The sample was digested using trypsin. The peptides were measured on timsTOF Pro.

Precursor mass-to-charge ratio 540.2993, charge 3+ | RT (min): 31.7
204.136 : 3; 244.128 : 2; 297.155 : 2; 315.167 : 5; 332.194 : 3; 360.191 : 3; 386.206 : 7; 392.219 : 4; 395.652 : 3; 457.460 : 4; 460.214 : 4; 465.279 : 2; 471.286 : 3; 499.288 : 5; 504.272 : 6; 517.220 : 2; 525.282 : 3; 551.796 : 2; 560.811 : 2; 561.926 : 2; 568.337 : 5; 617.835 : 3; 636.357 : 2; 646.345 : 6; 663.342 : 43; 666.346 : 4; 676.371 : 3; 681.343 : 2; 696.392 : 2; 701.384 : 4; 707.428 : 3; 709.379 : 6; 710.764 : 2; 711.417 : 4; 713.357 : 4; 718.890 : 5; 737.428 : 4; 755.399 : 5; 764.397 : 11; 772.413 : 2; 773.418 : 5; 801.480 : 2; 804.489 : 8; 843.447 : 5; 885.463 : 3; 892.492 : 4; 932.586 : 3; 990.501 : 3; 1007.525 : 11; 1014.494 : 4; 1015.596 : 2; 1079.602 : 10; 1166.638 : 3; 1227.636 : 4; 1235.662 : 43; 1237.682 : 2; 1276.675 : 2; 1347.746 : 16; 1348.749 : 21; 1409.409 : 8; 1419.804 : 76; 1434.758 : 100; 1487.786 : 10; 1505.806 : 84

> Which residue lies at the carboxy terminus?
K, that is, lysine.

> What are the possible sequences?
IASLNLDKTPSFQGK (99%)

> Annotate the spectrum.
y_2 = 204.136, y_3 = 332.194, y_6 = 663.342, y_7 = 764.397, y_8 = 892.492, y_9 = 1007.525, y_9^2 = 504.272, y_10^2 = 560.811, y_11^2 = 617.835, y_12 = 1347.746, y_13 = 1434.758, y_14 = 1505.806, b_5 = 499.288, y_3-NH3 = 315.167, y_9-NH3 = 990.501, y_10-H2O^2 = 551.796, y_14-H2O = 1487.786, b_7-H2O = 709.379, int(ASLN) = 386.206, y_12 M+1 = 1348.749
Probably co-isolated: SIALTSDKVVTLSGTK (3+, m/z 540.64): y_4 = 392.219, y_8 = 804.489, y_9 = 932.586, y_14 = 1419.804